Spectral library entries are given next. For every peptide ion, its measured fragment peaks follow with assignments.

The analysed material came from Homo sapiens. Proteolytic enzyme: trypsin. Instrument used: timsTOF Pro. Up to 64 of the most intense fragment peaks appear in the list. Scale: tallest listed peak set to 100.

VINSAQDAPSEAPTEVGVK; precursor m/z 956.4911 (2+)
x:305.112 | height:8.07
x:338.128 | height:7.31
x:348.118 | height:7.22
x:362.158 | height:6.37
x:402.254 | height:6.12
x:402.273 | height:8.24 | annotation:y(4)
x:403.178 | height:6.20
x:429.283 | height:6.54
x:447.193 | height:6.71
x:467.265 | height:6.63 | annotation:b(5)-H2O
x:468.266 | height:18.35
x:486.233 | height:7.90
x:516.206 | height:15.47
x:518.158 | height:9.94
x:518.211 | height:6.20
x:545.191 | height:8.07
x:555.305 | height:7.22
x:575.299 | height:7.48
x:587.892 | height:8.24
x:596.610 | height:14.53
x:600.313 | height:8.24
x:613.332 | height:6.63 | annotation:b(6)
x:627.161 | height:8.84
x:667.339 | height:8.92
x:686.310 | height:6.71
x:689.282 | height:11.64
x:712.318 | height:6.37
x:728.356 | height:65.77 | annotation:b(7)
x:729.422 | height:22.51 | annotation:y(7)
x:731.406 | height:7.73
x:744.395 | height:10.03
x:782.369 | height:23.79 | annotation:b(8)-NH3
x:785.889 | height:6.29
x:798.041 | height:7.98
x:799.393 | height:37.04 | annotation:b(8)
x:800.372 | height:8.41
x:800.410 | height:23.45
x:800.446 | height:12.15 | annotation:y(8)
x:850.405 | height:6.71 | annotation:y(17) 2+
x:879.422 | height:6.46 | annotation:b(9)-NH3
x:885.895 | height:7.56
x:890.481 | height:7.65
x:903.276 | height:6.96
x:929.485 | height:8.58 | annotation:y(9)
x:931.925 | height:7.65
x:935.345 | height:6.29
x:940.356 | height:8.07
x:947.977 | height:18.43 | annotation:precursor-NH3 2+
x:949.476 | height:8.07
x:958.418 | height:41.04
x:958.995 | height:37.04
x:985.477 | height:7.73
x:1113.580 | height:100.00 | annotation:y(11)
x:1155.535 | height:7.39
x:1173.828 | height:6.63
x:1183.569 | height:6.29 | annotation:b(12)
x:1184.615 | height:21.75 | annotation:y(12)
x:1229.546 | height:7.56
x:1299.649 | height:19.71 | annotation:y(13)
x:1300.627 | height:8.15
x:1301.654 | height:13.68
x:1428.711 | height:11.72
x:1482.657 | height:7.14
x:1498.752 | height:6.20 | annotation:y(15)
Reliability: 99%

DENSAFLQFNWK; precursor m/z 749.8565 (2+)
x:217.086 | height:5.17
x:245.078 | height:12.62 | annotation:b(2)
x:271.093 | height:4.91
x:274.123 | height:4.97
x:331.129 | height:5.98
x:333.192 | height:21.23 | annotation:y(2)
x:341.122 | height:8.38
x:359.120 | height:21.28 | annotation:b(3)
x:367.129 | height:8.94
x:385.143 | height:5.81
x:386.151 | height:4.94
x:390.180 | height:5.03 | annotation:int. QFN
x:395.126 | height:6.48
x:401.130 | height:7.46
x:403.155 | height:6.62
x:410.134 | height:14.77
x:412.148 | height:11.20
x:420.196 | height:4.91
x:428.142 | height:30.96 | annotation:b(4)-H2O
x:430.210 | height:15.44 | annotation:y(3)-NH3
x:446.151 | height:19.19 | annotation:b(4)
x:447.236 | height:46.61 | annotation:y(3)
x:454.159 | height:13.43
x:471.179 | height:7.68
x:472.166 | height:16.87
x:481.169 | height:10.16
x:482.148 | height:7.82
x:492.266 | height:5.11
x:499.177 | height:27.39 | annotation:b(5)-H2O
x:500.170 | height:21.95
x:503.272 | height:5.89
x:517.188 | height:22.90 | annotation:b(5)
x:535.216 | height:5.19
x:577.285 | height:6.65
x:586.263 | height:6.17
x:594.303 | height:84.57 | annotation:y(4)
x:605.312 | height:4.94
x:619.236 | height:7.87
x:619.312 | height:9.22
x:647.237 | height:11.20 | annotation:b(6)-NH3
x:648.232 | height:5.42
x:664.257 | height:12.76 | annotation:b(6)
x:701.362 | height:5.19
x:704.350 | height:20.06
x:705.338 | height:30.71 | annotation:y(5)-NH3
x:722.364 | height:90.58 | annotation:y(5)
x:723.834 | height:6.17
x:732.340 | height:5.44
x:741.358 | height:5.19
x:741.837 | height:5.36
x:777.338 | height:12.76 | annotation:b(7)
x:778.351 | height:8.77
x:818.428 | height:6.17 | annotation:y(6)-NH3
x:835.444 | height:100.00 | annotation:y(6)
x:888.366 | height:5.14 | annotation:b(8)-NH3
x:925.535 | height:13.40
x:965.495 | height:7.76 | annotation:y(7)-NH3
x:966.489 | height:9.75
x:982.511 | height:93.90 | annotation:y(7)
x:1036.523 | height:8.01 | annotation:y(8)-NH3
x:1053.548 | height:59.57 | annotation:y(8)
x:1140.582 | height:32.08 | annotation:y(9)
x:1238.602 | height:10.89
x:1254.627 | height:15.44 | annotation:y(10)
Reliability: 99%

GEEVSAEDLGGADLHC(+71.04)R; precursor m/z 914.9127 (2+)
x:259.095 | height:4.93
x:292.134 | height:4.43
x:316.117 | height:22.63 | annotation:b(3)
x:318.142 | height:4.53
x:349.165 | height:7.81 | annotation:y(2)
x:358.167 | height:5.02
x:369.179 | height:4.87
x:370.162 | height:4.87
x:387.190 | height:12.83 | annotation:a(4)
x:397.171 | height:8.91 | annotation:b(4)-H2O
x:403.147 | height:7.36 | annotation:int. SAED
x:409.185 | height:8.06
x:411.187 | height:8.21
x:415.183 | height:21.79 | annotation:b(4)
x:456.209 | height:5.92
x:483.250 | height:6.32
x:484.199 | height:6.66 | annotation:b(5)-H2O
x:486.223 | height:18.45 | annotation:y(3)
x:492.227 | height:5.82
x:502.213 | height:11.84 | annotation:b(5)
x:506.750 | height:5.72 | annotation:y(9) 2+
x:527.246 | height:5.97
x:564.271 | height:4.58 | annotation:y(10) 2+
x:573.253 | height:12.88 | annotation:b(6)
x:585.218 | height:6.81
x:599.315 | height:12.09 | annotation:y(4)
x:600.297 | height:4.38
x:603.224 | height:6.42
x:653.825 | height:4.97
x:664.289 | height:6.66
x:664.820 | height:4.63
x:684.279 | height:5.02 | annotation:b(7)-H2O
x:702.283 | height:5.77
x:702.300 | height:10.49 | annotation:b(7)
x:707.827 | height:29.83 | annotation:y(13) 2+
x:708.342 | height:6.07
x:713.383 | height:7.56
x:714.340 | height:21.04 | annotation:y(5)
x:722.096 | height:5.67
x:757.353 | height:10.60 | annotation:y(14) 2+
x:757.369 | height:4.58
x:758.364 | height:13.13
x:799.309 | height:4.93 | annotation:b(8)-H2O
x:817.317 | height:22.97 | annotation:b(8)
x:822.373 | height:8.60
x:841.513 | height:4.87
x:842.402 | height:17.76 | annotation:y(7)
x:843.387 | height:8.80
x:897.413 | height:4.73
x:899.416 | height:100.00 | annotation:y(8)
x:906.912 | height:8.85
x:912.383 | height:5.52 | annotation:b(9)-H2O
x:916.977 | height:25.61
x:930.403 | height:15.52 | annotation:b(9)
x:981.706 | height:4.33
x:987.442 | height:6.72 | annotation:b(10)
x:1012.500 | height:33.28 | annotation:y(9)
x:1127.528 | height:44.56 | annotation:y(10)
x:1128.517 | height:21.44
x:1256.562 | height:37.00 | annotation:y(11)
x:1327.600 | height:16.61 | annotation:y(12)
x:1414.630 | height:17.81 | annotation:y(13)
x:1415.656 | height:7.01
x:1416.654 | height:12.09
Reliability: 99%

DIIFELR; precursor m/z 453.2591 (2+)
x:184.623 | height:1.65
x:201.128 | height:8.47
x:215.143 | height:1.50
x:233.164 | height:2.14 | annotation:int. IF-CO
x:233.171 | height:1.17
x:238.292 | height:1.50
x:253.449 | height:1.24
x:261.161 | height:2.91 | annotation:int. IF
x:262.140 | height:1.58
x:269.121 | height:1.13
x:270.198 | height:2.02
x:271.174 | height:4.96 | annotation:y(2)-NH3
x:277.122 | height:6.04
x:288.205 | height:10.17 | annotation:y(2)
x:289.213 | height:1.37
x:358.039 | height:1.24
x:366.762 | height:1.43
x:367.195 | height:1.06
x:377.163 | height:1.58
x:382.211 | height:1.97
x:390.204 | height:4.17 | annotation:int. IFE
x:392.207 | height:1.50
x:400.220 | height:3.41 | annotation:y(3)-NH3
x:400.245 | height:2.57
x:413.185 | height:2.63
x:417.246 | height:7.74 | annotation:y(3)
x:427.247 | height:1.60
x:429.254 | height:2.12
x:495.315 | height:1.32
x:501.290 | height:1.10
x:503.277 | height:1.37
x:504.290 | height:1.08
x:511.286 | height:2.12
x:529.278 | height:4.94
x:547.285 | height:6.85 | annotation:y(4)-NH3
x:564.316 | height:87.35 | annotation:y(4)
x:565.280 | height:1.30
x:565.295 | height:1.46
x:610.333 | height:1.04
x:629.312 | height:1.06
x:644.350 | height:1.50
x:659.400 | height:1.36 | annotation:y(5)-H2O
x:660.393 | height:1.11
x:677.398 | height:100.00 | annotation:y(5)
x:679.396 | height:4.97
x:680.409 | height:1.17
x:691.446 | height:1.20
x:800.463 | height:3.70
x:911.429 | height:1.20
Reliability: 90%
Close rivals: DLLFEIR, probability 5%

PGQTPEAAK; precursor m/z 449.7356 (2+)
x:211.120 | height:7.78
x:239.117 | height:6.39
x:251.113 | height:10.63
x:278.128 | height:5.78
x:283.144 | height:8.80 | annotation:b(3)
x:294.170 | height:6.07
x:298.140 | height:23.21 | annotation:int. PEA
x:310.135 | height:7.90
x:336.130 | height:8.23
x:341.183 | height:8.23
x:369.176 | height:13.44 | annotation:int. PEAA
x:371.161 | height:5.91
x:381.151 | height:5.98
x:384.187 | height:19.46 | annotation:b(4)
x:387.143 | height:12.21
x:399.183 | height:6.43
x:407.170 | height:11.20
x:413.224 | height:24.91
x:428.252 | height:12.87
x:435.272 | height:27.27
x:437.209 | height:6.76
x:440.735 | height:7.29 | annotation:precursor-H2O 2+
x:452.195 | height:8.26
x:452.220 | height:8.23
x:456.204 | height:13.56
x:497.272 | height:14.09 | annotation:y(5)-H2O
x:515.282 | height:62.40 | annotation:y(5)
x:524.314 | height:5.94
x:527.249 | height:9.00
x:541.335 | height:6.60
x:546.310 | height:8.26
x:552.256 | height:7.04
x:557.266 | height:6.07
x:560.294 | height:23.57
x:563.335 | height:11.20
x:566.270 | height:13.32
x:567.261 | height:7.04
x:571.285 | height:6.84
x:610.293 | height:10.55 | annotation:b(6)
x:616.330 | height:65.53 | annotation:y(6)
x:617.797 | height:8.51
x:622.811 | height:6.39
x:637.342 | height:5.78
x:655.310 | height:7.90
x:657.286 | height:8.59
x:657.344 | height:12.66
x:661.341 | height:10.91
x:663.313 | height:9.41 | annotation:b(7)-H2O
x:674.360 | height:13.51
x:676.366 | height:15.97
x:681.321 | height:11.32 | annotation:b(7)
x:682.781 | height:6.19
x:691.386 | height:7.86
x:712.299 | height:6.72
x:726.386 | height:9.61 | annotation:y(7)-H2O
x:727.354 | height:7.17 | annotation:y(7)-NH3
x:735.345 | height:7.61 | annotation:b(8)-NH3
x:744.385 | height:19.06 | annotation:y(7)
x:757.383 | height:9.41
x:784.397 | height:8.02 | annotation:y(8)-NH3
x:801.413 | height:100.00 | annotation:y(8)
x:805.398 | height:9.94
x:806.395 | height:16.00
x:823.429 | height:10.67
Reliability: 99%